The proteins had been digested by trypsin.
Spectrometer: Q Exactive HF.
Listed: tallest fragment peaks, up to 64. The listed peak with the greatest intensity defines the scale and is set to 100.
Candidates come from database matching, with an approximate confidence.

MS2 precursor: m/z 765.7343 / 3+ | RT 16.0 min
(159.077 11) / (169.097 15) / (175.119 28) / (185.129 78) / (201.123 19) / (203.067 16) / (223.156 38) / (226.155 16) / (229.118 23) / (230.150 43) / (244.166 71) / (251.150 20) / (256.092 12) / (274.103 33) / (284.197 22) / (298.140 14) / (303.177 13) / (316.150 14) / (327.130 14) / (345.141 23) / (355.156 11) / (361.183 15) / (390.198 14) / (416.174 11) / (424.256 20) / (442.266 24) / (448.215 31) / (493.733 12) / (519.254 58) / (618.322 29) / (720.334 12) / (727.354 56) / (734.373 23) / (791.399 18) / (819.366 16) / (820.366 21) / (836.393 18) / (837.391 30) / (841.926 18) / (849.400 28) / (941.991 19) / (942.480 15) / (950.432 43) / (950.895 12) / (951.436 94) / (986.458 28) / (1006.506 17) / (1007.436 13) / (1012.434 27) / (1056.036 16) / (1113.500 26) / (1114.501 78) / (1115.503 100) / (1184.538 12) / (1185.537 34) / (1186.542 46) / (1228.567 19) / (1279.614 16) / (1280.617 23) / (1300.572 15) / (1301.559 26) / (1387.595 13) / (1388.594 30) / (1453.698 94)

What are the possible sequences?
AIVESITKPGAEIHDYQ[Deamidated]PTPK (prob. 95%)

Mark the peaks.
185.129 is b2+, 226.155 is y2-H2O+, 244.166 is y2+, 284.197 is b3+, 298.140 is int VES-H2O, 316.150 is int VES, 424.256 is y4-H2O+, 442.266 is y4+, 493.733 is y8++, 727.354 is y13++, 734.373 is y6+, 791.399 is y14++, 841.926 is y15++, 849.400 is y7+, 986.458 is y8+, 1006.506 is y18++, 1056.036 is y19++, 1453.698 is y13+

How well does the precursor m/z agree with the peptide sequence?
+0.7 ppm, based on a calculated m/z of 765.7338.

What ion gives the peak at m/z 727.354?
The ion y13++ gives the peak at m/z 727.354; it corresponds to the last 13 residues (PGAEIHDYQPTPK), charge 2+.